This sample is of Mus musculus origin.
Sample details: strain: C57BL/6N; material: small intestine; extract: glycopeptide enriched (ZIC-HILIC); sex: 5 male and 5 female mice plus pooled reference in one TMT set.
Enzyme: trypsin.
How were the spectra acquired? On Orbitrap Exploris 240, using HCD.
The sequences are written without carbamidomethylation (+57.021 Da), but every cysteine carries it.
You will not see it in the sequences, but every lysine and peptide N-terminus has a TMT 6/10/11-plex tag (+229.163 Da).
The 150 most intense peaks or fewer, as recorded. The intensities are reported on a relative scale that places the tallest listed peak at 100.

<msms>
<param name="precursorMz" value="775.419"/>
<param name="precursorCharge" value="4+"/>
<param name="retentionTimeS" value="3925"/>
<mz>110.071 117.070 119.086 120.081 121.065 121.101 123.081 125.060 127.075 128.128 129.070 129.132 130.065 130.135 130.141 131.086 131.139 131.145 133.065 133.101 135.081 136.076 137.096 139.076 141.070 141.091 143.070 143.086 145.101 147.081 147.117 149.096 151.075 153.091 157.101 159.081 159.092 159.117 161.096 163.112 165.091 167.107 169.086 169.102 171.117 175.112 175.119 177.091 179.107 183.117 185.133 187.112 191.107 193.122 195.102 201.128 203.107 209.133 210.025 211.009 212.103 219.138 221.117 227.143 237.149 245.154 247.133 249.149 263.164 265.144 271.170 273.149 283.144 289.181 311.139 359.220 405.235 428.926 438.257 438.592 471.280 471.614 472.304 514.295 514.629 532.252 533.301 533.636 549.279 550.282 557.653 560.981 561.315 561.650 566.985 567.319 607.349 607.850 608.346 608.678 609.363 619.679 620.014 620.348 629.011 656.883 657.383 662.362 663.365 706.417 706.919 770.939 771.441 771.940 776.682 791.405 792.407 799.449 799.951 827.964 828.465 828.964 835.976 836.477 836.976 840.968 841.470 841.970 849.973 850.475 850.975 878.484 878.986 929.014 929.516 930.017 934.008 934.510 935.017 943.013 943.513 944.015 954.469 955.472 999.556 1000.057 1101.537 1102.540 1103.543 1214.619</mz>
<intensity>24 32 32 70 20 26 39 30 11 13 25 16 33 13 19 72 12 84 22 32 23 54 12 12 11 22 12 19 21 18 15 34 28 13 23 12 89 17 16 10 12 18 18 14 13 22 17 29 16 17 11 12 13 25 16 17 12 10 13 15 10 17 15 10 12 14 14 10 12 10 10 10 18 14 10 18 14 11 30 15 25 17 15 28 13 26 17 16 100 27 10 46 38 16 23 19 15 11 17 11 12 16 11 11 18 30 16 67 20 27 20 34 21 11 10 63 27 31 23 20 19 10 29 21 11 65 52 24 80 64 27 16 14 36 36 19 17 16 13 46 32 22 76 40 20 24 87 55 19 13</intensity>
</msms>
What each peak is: 110.071 H immonium, 120.081 F immonium, 128.128 reporter ion, 129.132 reporter ion, 130.135 reporter ion, 130.141 reporter ion, 131.139 reporter ion, 131.145 reporter ion, 136.076 Y immonium, 159.092 W immonium, 175.119 y_1, 212.103 internal PN, 283.144 internal FY-CO, 311.139 internal FY, 359.220 b_1, 405.235 b_6+++, 438.257 b_7+++, 438.592 b_7+++ isotope, 471.280 b_8+++, 471.614 b_8+++ isotope, 472.304 b_2, 514.295 b_9+++, 514.629 b_9+++ isotope, 532.252 y_4-NH3, 533.301 b_10+++, 533.636 b_10+++ isotope, 549.279 y_4, 550.282 y_4 isotope, 566.985 b_11+++, 567.319 b_11+++ isotope, 607.349 b_6++, 607.850 b_6++ isotope, 608.346 b_6++ 2nd isotope, 609.363 b_3, 629.011 b_12+++, 656.883 b_7++, 657.383 b_7++ isotope, 662.362 y_5, 663.365 y_5 isotope, 706.417 b_8++, 706.919 b_8++ isotope, 770.939 b_9++, 771.441 b_9++ isotope, 771.940 b_9++ 2nd isotope, 791.405 y_6, 792.407 y_6 isotope, 799.449 b_10++, 799.951 b_10++ isotope, 840.968 b_11-H2O++, 841.470 b_11-H2O++ isotope, 841.970 b_11-H2O++ 2nd isotope, 849.973 b_11++, 850.475 b_11++ isotope, 850.975 b_11++ 2nd isotope, 934.008 b_12-H2O++, 934.510 b_12-H2O++ isotope, 935.017 b_12-H2O++ 2nd isotope, 943.013 b_12++, 943.513 b_12++ isotope, 944.015 b_12++ 2nd isotope, 954.469 y_7, 955.472 y_7 isotope, 999.556 b_13++, 1000.057 b_13++ isotope, 1101.537 y_8, 1102.540 y_8 isotope, 1103.543 y_8 2nd isotope, 1214.619 y_9
Peptide: EIHSCKVVEGTWIFYELPNYR, secure, 99%
Elemental formula: C138[13C]8H218N32[15N]2O38S
Share of listed intensity explained: 58%
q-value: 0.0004
Protein: Gamma-crystallin S (Crygs, O35486)
Taxon: Mus musculus
Measured neutral mass: 3097.647 Da
Order not fixed by the main ion series: S4-K6, P18-Y20